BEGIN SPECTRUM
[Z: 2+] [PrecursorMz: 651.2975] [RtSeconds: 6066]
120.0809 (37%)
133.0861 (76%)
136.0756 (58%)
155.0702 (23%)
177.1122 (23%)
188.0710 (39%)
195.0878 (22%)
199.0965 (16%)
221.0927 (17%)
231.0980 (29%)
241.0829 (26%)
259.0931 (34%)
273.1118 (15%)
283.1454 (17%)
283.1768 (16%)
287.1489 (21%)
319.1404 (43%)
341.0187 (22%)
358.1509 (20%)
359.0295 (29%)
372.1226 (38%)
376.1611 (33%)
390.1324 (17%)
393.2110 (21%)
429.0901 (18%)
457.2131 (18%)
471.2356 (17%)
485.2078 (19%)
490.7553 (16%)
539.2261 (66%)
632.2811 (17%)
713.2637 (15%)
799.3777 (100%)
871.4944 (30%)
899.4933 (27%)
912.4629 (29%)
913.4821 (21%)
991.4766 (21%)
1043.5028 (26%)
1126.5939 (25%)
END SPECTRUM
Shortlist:
1. EEMLFIYGHY (prob. 0.99)
Mods: none
Theoretical neutral mass: 1300.5798 Da
Error: +0.5 ppm
Explained intensity: 56%
Backbone bonds with an ion: 6 of 9
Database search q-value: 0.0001
Protein match: Acyl-CoA-binding protein (DBI, P07108)
Protein's organism: Homo sapiens
Ions assigned: 120.0809 -> imm. F, 136.0756 -> imm. Y, 195.0878 -> int(GH), 221.0927 -> int(YG), 231.0980 -> a2, 241.0829 -> b2-H2O, 259.0931 -> b2, 319.1404 -> y2, 358.1509 -> y3-H2O, 372.1226 -> b3-H2O, 376.1611 -> y3, 390.1324 -> b3, 471.2356 -> int(IYGH), 485.2078 -> b4-H2O, 539.2261 -> y4, 632.2811 -> b5-H2O, 799.3777 -> y6, 912.4629 -> y7, 1043.5028 -> y8

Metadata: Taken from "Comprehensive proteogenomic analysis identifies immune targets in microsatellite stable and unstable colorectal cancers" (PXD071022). The sample originates from Homo sapiens. Experimental condition: material: primary tumor tissue (sigmoid colon); clinical group: colon adenocarcinoma; extract: HLA class I peptides (W6/32 immunoprecipitation). Proteolytic digestion was not part of the sample preparation. Mass spectrometer used: Orbitrap Ascend.